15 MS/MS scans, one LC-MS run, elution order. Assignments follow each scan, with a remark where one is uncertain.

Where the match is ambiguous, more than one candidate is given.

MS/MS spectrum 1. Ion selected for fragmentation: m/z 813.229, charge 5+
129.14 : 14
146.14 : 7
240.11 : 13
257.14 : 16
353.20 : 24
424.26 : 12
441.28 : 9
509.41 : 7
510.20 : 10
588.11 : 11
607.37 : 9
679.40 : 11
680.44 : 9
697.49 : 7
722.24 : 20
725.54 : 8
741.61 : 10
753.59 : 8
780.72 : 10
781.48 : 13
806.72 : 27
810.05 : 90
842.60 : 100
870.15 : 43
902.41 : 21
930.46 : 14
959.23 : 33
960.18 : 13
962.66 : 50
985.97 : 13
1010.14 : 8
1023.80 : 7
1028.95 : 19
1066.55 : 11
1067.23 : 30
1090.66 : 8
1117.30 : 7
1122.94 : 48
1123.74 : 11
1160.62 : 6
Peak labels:
y5	509.41
y11++	588.11
y18++	930.46
y19++ +G	959.23
y21++ +SK	1066.55
y24+++ +DAV	806.72
y29+++	985.97
y31+++ +GA	1028.95
y34+++ +PAN	1122.94
b2 +QQ	257.14
b4 +LA	441.28
b6 +QQ	697.49
b2-NH3	240.11
b3-NH3	353.20
b4-NH3	424.26
b6-H2O	679.40
b12-H2O	1160.62
y1-H2O or b2++	129.14
y28+++ or b9-NH3	962.66
Interpretation: QQLAQQPANGAAPLKEDAVSKGPSAPFVSPHSSTRPPPAK, probability 90%

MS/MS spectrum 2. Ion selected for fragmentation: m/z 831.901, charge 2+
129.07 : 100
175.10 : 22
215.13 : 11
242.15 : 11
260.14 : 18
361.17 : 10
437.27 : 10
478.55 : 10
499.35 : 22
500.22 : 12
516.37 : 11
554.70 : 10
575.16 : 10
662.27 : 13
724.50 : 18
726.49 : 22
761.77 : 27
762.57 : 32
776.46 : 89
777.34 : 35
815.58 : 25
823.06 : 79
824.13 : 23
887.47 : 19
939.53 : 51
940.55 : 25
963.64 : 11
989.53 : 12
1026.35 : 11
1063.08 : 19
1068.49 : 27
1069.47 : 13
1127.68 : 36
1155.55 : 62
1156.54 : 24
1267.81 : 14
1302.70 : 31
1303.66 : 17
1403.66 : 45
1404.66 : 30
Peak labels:
y1 +R	175.10
y4 +NNL	516.37
y6 +PY	776.46
y7 +Y	939.53
y8 +E	1068.49
y9 +S	1155.55
y10 +F	1302.70
y11 +T	1403.66
b2 +KM	260.14
b3 +T	361.17
b6 +FSE	724.50
b7 +Y	887.47
y4-NH3	499.35
y5-NH3	662.27
b2-H2O	242.15
precursor-H2O++	823.06
y6 13C	777.34
y7 13C	940.55
y8 13C	1069.47
y9 13C	1156.54
y10 13C	1303.66
y11 13C	1404.66
Interpretation: KMTFSEYPYNNLR, probability 99%

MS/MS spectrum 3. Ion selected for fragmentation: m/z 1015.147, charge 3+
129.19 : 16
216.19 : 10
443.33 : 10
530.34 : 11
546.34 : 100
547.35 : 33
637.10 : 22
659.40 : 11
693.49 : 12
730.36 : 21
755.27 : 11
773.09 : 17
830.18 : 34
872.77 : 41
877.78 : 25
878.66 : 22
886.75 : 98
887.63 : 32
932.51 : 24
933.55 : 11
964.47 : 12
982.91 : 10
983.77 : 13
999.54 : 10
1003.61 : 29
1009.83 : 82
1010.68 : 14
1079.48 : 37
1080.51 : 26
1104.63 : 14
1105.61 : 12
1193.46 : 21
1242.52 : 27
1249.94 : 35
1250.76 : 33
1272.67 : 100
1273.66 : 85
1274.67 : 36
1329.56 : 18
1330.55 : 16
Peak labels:
y6	546.34
y7 +I	659.40
y10 +GSE	932.51
y11 +A	1003.61
y12 +T	1104.63
y14 +PA	1272.67
y14++	637.10
y15++ +L	693.49
y20++	982.91
b2 +SQ	216.19
b6	730.36
b8 +SF	964.47
b9 +D	1079.48
b10 +Y	1242.52
b11 +S	1329.56
b13++ +KS	773.09
b14++ +N	830.18
b15++ +L	886.75
b22++	1193.46
b23++ +I	1249.94
y1-H2O	129.19
b15-H2O++ or b15-NH3++	877.78
y6 13C	547.35
y10 13C	933.55
b9 13C	1080.51
y14 13C	1273.66
b11 13C	1330.55
Interpretation: SQNREDSFDYSKSNLPATAGSEIPGGSTK, probability 99%

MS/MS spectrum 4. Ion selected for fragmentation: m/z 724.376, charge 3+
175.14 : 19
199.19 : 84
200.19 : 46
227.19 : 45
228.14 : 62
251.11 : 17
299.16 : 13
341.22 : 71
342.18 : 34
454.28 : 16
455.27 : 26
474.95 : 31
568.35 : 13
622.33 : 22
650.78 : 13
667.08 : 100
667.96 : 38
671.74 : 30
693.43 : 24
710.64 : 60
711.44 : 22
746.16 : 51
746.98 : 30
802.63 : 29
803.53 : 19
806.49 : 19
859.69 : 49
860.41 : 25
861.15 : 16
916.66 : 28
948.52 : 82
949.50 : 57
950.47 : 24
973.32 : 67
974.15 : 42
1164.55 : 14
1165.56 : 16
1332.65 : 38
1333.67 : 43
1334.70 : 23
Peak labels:
y1 +R	175.14
y8	948.52
y8++	474.95
y10 +SE	1164.55
y12 +PA	1332.65
y12++	667.08
y13++ +S	710.64
y14++ +A	746.16
y15++ +L	802.63
y16++ +N	859.69
y18++ +NL	973.32
b2 +II	227.19
b3 +N	341.22
b4 +L	454.28
b5 +N	568.35
b17-H2O++	860.41
a2	199.19
y8 13C	949.50
Interpretation: IINLNLASPASEPENSSMKR, probability 99%

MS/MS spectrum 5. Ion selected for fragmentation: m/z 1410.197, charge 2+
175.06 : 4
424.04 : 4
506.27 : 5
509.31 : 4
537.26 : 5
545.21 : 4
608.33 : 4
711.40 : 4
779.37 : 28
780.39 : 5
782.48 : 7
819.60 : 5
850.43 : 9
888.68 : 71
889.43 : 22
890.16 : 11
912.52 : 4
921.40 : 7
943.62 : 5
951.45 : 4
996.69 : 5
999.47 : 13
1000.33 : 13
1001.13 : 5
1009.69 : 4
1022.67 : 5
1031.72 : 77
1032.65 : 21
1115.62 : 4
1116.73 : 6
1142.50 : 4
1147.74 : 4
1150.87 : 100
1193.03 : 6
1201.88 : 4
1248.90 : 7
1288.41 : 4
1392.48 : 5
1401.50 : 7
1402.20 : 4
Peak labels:
y1 +R	175.06
y4 +QQN	545.21
y6 +PH	779.37
y7 +A	850.43
y8 +A	921.40
y13++	711.40
y25++	1288.41
b9	943.62
y9-H2O	1031.72
y22++ or y10	1150.87
y6 13C	780.39
y9-H2O 13C	1032.65
Interpretation: MLSSTPPTQIACAPSAITQAAPHQQNR, probability 90%

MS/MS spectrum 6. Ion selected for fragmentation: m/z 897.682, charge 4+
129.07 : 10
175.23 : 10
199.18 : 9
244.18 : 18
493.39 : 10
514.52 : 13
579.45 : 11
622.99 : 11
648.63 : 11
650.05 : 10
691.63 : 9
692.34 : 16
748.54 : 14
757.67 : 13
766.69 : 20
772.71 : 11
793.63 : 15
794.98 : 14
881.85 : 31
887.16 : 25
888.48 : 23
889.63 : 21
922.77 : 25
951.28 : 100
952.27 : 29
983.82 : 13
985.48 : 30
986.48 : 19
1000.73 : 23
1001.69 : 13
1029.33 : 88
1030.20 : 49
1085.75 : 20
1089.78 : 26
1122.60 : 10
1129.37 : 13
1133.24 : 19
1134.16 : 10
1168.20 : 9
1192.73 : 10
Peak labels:
y2 +PK	244.18
y9++	514.52
y17++	922.77
y18++ +G	951.28
y19++ +V	1000.73
y20++ +G	1029.33
y21++ +L	1085.75
b12++	579.45
b13++ +S	622.99
b16++ +SSL	766.69
b17++ +G	794.98
y1-H2O	129.07
y16++ or b28+++	887.16
y22++ or y34+++	1129.37
Interpretation: SDSHGLGSSLTDSSSLGVGASCRPSSQPIMSQNLPK, probability 90%

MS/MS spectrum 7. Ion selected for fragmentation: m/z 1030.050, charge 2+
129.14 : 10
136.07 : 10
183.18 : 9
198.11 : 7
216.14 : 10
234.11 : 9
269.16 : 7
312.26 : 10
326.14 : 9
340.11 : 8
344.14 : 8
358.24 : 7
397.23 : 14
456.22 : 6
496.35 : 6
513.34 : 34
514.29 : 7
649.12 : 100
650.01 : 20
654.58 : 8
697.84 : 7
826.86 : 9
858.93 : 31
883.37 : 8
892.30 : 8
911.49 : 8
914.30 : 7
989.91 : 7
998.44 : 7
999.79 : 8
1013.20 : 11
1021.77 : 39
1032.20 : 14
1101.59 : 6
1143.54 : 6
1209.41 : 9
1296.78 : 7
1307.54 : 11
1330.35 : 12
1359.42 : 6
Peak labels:
y5	513.34
y13	1296.78
y13++	649.12
y18++	892.30
y3-NH3	312.26
y5-NH3	496.35
y9-NH3	911.49
Interpretation: YLGINSDGLVVGRSDAIGPR, probability 60%

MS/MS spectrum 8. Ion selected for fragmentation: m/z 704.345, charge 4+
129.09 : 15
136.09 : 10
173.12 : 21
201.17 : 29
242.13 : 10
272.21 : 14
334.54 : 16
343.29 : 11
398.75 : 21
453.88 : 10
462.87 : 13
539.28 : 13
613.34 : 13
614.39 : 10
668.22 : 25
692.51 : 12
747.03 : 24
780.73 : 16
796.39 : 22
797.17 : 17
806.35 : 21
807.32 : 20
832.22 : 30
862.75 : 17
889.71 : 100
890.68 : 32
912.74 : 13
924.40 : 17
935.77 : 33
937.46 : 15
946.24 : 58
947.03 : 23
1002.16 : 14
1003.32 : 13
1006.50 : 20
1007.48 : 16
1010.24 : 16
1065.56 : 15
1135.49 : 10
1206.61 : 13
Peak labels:
y8	937.46
y9 +K	1065.56
y13++	747.03
y15++ +AV	832.22
y16++ +D	889.71
y17++ +L	946.24
y18++ +Q	1010.24
b5	539.28
b6 +E	668.22
b7++ +Q	398.75
b8 +Q	924.40
b8++	462.87
y1-H2O	129.09
b10-NH3	1135.49
b7 or y14++	796.39
immonium Y	136.09
Interpretation: EHASNEQQLDAVNEAIKAYEGQIEK, probability 90%

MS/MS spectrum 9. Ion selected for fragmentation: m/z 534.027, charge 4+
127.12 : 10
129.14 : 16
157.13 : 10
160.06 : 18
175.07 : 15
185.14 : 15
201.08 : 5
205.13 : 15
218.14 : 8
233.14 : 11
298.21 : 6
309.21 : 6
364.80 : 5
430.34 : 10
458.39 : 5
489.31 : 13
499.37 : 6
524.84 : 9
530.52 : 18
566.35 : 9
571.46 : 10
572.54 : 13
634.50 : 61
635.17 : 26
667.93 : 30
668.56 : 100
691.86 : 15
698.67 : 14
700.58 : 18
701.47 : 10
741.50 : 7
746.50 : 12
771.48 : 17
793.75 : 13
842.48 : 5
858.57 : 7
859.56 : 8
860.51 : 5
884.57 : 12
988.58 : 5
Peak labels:
y1 +R	175.07
y4 +NLS	489.31
y5++ +K	309.21
y6 +E	746.50
y7 +I	859.56
y7++	430.34
y8 +E	988.58
y9++ +A	530.52
y14++	793.75
y15+++ +E	572.54
y17+++ +GE	634.50
y18+++ +T	667.93
b2 +MT	233.14
y1-H2O	157.13
y7-NH3	842.48
a2	205.13
y7 13C	860.51
Interpretation: MTGEEGKEVIAEIEKNLSR, probability 99%

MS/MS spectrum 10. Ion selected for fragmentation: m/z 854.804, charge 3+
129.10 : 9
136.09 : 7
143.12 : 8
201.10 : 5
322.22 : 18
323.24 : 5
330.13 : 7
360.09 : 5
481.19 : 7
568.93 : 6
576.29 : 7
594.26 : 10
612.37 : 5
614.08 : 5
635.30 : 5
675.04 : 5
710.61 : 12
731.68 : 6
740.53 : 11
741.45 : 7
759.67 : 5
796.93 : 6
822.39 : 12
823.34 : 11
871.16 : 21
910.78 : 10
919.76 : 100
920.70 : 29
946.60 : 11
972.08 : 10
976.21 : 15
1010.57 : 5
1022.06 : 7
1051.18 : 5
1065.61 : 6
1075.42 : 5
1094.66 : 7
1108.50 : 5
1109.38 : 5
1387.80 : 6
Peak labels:
y7	759.67
y10 +PTH	1094.66
y16++	871.16
y17++ +P	919.76
y18++ +L	976.21
y20++ +YT	1108.50
b2 +IS	201.10
b5 +FYT	612.37
y1-H2O	129.10
y17-H2O++	910.78
b3-H2O	330.13
b5-H2O	594.26
b7 or y15++	822.39
immonium Y	136.09
Interpretation: ISFYTLPPPTHTLPTHLSAEIVK, probability 90%

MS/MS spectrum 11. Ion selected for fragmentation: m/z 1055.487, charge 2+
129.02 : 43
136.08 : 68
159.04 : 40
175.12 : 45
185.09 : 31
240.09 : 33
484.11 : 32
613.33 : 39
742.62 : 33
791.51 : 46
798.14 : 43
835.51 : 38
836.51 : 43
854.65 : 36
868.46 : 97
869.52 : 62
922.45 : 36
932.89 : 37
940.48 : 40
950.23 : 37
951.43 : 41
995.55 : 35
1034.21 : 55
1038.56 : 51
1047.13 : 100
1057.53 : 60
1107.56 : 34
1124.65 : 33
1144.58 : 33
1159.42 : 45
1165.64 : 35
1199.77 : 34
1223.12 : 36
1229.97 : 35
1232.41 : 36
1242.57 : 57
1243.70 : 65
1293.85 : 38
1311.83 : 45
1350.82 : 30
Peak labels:
y1 +R	175.12
y7	868.46
b2 +(-17.03)-QQ	240.09
b10	1242.57
immonium Y	136.08
y7 13C	869.52
Interpretation: (-17.03)-QQEEVFRNLDAQYEMAR, probability 90%

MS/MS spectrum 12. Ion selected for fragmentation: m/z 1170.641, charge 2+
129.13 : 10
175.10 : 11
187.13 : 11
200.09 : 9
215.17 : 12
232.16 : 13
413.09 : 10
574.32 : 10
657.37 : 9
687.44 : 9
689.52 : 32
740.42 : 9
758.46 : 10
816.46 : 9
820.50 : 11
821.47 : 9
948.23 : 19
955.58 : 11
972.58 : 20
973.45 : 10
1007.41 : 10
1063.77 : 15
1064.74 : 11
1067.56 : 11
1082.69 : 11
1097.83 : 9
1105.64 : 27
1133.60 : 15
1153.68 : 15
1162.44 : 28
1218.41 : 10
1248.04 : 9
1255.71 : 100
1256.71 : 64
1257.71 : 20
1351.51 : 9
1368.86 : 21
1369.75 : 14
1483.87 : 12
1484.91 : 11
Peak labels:
y1 +R	175.10
y2 +G	232.16
y5 +TLK	574.32
y6 +I	687.44
y7 +E	816.46
y11	1255.71
y12 +I	1368.86
y13 +D	1483.87
y18++	1007.41
y19++ +L	1063.77
b2 +TI	215.17
b6	657.37
b7 +T	758.46
b9 +VD	972.58
b7-H2O	740.42
b9-NH3	955.58
b10-H2O	1067.56
a2	187.13
b9 13C	973.45
y11 13C	1256.71
y12 13C	1369.75
y13 13C	1484.91
Interpretation: TILSNQTVDIPENVEITLKGR, probability 99%

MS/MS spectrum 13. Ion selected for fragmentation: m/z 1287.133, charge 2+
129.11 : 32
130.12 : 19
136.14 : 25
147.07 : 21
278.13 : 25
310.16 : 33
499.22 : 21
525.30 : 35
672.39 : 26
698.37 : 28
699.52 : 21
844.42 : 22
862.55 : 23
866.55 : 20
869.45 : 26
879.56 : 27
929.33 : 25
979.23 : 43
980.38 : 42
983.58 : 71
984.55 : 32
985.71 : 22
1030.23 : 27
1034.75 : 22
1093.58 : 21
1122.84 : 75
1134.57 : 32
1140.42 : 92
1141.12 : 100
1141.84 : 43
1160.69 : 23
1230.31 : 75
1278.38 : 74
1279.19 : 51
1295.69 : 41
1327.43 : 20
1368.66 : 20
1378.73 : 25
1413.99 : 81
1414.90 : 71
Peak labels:
y1 +K	147.07
y2 +Y	310.16
y5 +GSA	525.30
y6 +F	672.39
y8 +TA	844.42
y21++	1122.84
b6	698.37
b9 +GLD	983.58
b13	1368.66
y1-H2O	129.11
b10-H2O	1093.58
precursor-H2O++	1278.38
immonium Y	136.14
b9 13C	984.55
Interpretation: DVDRIVGLDQVTGMTETAFGSAYK, probability 90%

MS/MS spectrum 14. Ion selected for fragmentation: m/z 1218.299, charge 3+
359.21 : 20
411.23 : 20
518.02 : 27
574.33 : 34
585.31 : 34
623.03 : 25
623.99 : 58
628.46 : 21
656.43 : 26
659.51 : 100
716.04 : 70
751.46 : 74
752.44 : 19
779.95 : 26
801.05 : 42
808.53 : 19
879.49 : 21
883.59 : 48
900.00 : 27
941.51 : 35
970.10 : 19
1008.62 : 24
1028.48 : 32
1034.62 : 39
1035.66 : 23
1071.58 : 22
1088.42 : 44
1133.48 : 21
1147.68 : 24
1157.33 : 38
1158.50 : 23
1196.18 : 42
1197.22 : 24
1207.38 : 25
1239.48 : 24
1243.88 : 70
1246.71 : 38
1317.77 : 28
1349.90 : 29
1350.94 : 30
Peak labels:
y3 +PSR	359.21
y5 +PE	585.31
y9	941.51
y10 +S	1028.48
y17++	883.59
b11	1147.68
b11++	574.33
b12 +V	1246.71
b12++	623.99
b13 +A	1317.77
b13++	659.51
b14++ +L	716.04
b15++ +A	751.46
b16++ +V	801.05
b21-H2O++	1034.62
y6 or b6-H2O	656.43
Interpretation: RLSLFGEDSAAVALAVASEPTPVTLESPSTAPEPSR, probability 90%

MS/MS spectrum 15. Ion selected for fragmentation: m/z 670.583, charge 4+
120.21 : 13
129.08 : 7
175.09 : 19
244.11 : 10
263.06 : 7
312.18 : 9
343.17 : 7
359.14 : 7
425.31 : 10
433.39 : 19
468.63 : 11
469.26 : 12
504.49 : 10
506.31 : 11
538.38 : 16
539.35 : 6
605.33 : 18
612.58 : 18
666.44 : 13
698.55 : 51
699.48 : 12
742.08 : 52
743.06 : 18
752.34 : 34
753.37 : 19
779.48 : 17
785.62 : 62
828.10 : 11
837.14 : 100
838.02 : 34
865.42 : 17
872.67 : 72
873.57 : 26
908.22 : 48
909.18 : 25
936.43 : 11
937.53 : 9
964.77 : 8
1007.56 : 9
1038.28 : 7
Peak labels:
y1 +R	175.09
y2 +H	312.18
y3 +L	425.31
y4 +L	538.38
y5 +K	666.44
y10++	612.58
y12++ +GD	698.55
y13++ +S	742.08
y14++ +S	785.62
y16++ +AC	872.67
y17++ +A	908.22
y18++ +L	964.77
y19++ +F	1038.28
b2 +FD	263.06
b5 +DGA	506.31
b6 +V	605.33
b7 +F	752.34
b8 +L	865.42
b8++	433.39
b9 +A	936.43
y8++ or b10++	504.49
y6 or b16++	779.48
y15-H2O++ or b17-H2O++	828.10
y15++ or b17++	837.14
y4 13C	539.35
b7 13C	753.37
b9 13C	937.53
Interpretation: FDDGAVFLAACSSGDTDEVLKLLHR, probability 99%

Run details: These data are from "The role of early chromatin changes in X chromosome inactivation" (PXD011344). Sample origin: Mus musculus. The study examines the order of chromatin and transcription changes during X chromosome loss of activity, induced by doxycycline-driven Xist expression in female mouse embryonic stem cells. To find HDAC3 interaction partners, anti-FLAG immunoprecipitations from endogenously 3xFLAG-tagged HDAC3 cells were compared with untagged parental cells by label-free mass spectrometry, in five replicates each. The sample: strain: TX1072 female embryonic stem cell line or derived clone; material: embryonic stem cell nuclear extract; extract: anti-FLAG immunoprecipitation, on-bead digest. The protein sample was treated with trypsin for digestion. Acquired on Orbitrap Fusion with HCD. Fragment tolerance: 0.5 m/z.